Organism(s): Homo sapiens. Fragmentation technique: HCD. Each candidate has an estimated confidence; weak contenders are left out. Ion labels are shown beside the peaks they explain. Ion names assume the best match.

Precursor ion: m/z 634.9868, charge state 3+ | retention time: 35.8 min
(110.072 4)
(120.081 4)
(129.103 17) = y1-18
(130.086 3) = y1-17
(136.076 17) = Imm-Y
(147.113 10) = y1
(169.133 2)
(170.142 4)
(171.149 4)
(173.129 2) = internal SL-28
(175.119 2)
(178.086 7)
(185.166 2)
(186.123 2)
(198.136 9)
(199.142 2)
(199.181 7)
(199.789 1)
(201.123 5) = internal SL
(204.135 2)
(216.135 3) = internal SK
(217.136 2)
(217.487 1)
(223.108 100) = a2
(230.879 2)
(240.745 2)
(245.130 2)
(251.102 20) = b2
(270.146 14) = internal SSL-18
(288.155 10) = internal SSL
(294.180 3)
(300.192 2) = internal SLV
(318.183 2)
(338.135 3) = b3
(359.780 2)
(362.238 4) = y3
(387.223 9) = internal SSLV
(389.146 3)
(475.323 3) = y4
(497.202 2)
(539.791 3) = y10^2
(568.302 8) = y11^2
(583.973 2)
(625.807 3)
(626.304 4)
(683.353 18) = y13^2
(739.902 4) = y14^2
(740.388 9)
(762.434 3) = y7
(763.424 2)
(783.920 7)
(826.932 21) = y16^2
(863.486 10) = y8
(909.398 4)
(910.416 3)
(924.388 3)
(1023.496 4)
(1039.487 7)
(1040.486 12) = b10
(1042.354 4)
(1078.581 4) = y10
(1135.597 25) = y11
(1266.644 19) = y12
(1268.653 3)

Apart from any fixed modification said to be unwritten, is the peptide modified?
No, nothing to report.

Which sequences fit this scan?
* SYSSLVMGSQTESALSKK | 0.99

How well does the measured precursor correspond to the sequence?
Using the theoretical m/z of 634.9874, one obtains an error of -1.0 ppm.

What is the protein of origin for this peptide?
Ligand-dependent corepressor (LCOR, Q96JN0), residues 274 to 291.

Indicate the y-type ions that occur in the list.
y1, y3, y4, y7, y8, y10, y11, y12, y13, y14 and y16.